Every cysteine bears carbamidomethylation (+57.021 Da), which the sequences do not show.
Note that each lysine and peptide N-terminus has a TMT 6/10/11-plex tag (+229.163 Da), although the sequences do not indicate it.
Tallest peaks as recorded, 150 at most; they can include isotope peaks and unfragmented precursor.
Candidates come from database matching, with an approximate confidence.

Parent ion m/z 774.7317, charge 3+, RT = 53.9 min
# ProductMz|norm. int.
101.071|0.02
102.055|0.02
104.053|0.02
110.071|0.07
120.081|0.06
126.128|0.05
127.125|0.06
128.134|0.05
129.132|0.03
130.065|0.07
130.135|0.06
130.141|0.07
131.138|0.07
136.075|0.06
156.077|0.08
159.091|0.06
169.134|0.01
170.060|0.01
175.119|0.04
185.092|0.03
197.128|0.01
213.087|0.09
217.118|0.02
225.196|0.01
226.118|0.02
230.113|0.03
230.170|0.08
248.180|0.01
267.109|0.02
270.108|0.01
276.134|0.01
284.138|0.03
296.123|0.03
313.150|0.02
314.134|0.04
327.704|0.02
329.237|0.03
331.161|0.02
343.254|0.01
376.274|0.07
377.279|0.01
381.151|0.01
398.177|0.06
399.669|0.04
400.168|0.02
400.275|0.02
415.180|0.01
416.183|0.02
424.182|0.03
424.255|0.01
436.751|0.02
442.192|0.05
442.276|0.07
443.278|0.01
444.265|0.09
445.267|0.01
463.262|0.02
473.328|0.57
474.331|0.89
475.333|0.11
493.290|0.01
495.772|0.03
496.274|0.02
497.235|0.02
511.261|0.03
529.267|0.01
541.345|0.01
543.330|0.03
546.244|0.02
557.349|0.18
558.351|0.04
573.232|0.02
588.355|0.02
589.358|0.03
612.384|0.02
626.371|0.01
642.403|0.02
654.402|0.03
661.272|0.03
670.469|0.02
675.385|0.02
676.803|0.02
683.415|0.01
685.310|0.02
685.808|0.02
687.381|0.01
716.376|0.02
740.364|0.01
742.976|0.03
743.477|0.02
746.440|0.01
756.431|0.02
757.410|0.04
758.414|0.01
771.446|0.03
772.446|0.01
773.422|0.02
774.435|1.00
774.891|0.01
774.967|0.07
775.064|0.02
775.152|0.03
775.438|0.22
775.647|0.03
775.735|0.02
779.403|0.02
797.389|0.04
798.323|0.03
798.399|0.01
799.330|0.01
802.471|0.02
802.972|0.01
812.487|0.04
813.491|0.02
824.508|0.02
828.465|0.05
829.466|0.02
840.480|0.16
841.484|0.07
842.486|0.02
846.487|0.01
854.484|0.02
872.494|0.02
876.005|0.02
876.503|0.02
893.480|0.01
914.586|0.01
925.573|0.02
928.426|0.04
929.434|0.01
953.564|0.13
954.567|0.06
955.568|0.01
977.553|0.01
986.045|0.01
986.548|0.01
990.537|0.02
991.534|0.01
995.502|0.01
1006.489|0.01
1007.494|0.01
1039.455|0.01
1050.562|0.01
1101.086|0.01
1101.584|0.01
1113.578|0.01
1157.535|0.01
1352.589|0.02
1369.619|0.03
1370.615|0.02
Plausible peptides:
#1 VDLPWLPDTQMGTQINQH [99%]
Modified residues: only the fixed ones
Elemental formula: C100[13C]4H161N26[15N]O31S
Theoretical neutral mass: 2321.1677 Da
Precursor error: +2.4 ppm
Neutral mass: 2321.173 Da
Order not fixed by the main ion series: P7-D8, T9-Q10, T13-Q14
Annotated peaks:
Imm-Q	101.071
Imm-M	104.053
Imm-H	110.071
reporter	126.128
reporter	127.125
reporter	128.134
reporter	129.132
reporter	130.135
reporter	130.141
reporter	131.138
y1	156.077
Imm-W	159.091
cleaved tag	230.170
y2-NH3	267.109
y2	284.138
PDT-H2O internal	296.123
PDT internal	314.134
b1	329.237
y3-NH3	381.151
y3	398.177
PDTQ internal	442.192
b2	444.265
b2 13C	445.267
y4	511.261
b3	557.349
b3 13C	558.351
PDTQM internal	573.232
b4	654.402
y12-NH3++	676.803
y12++	685.310
y12++ 13C	685.808
y6	740.364
y7	797.389
y7 13C	798.399
a5	812.487
a5 13C	813.491
b5	840.480
b5 13C	841.484
b5 13C2	842.486
a6	925.573
y8	928.426
y8 13C	929.434
b6	953.564
b6 13C	954.567
b6 13C2	955.568
y9-NH3	1039.455
y10	1157.535
y12-NH3	1352.589
y12	1369.619
y12 13C	1370.615

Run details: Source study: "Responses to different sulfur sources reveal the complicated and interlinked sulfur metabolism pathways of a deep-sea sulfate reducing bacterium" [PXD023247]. The sample derives from Oceanidesulfovibrio marinus. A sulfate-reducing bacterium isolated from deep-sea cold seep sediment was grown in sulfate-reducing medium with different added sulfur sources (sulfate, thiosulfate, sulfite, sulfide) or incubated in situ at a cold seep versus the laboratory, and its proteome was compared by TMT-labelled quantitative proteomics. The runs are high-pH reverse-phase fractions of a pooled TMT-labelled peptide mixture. Recorded for this sample: run type: fraction series; strain: CS1; material: cells. The protease used was trypsin. Acquired on Q Exactive Plus with HCD.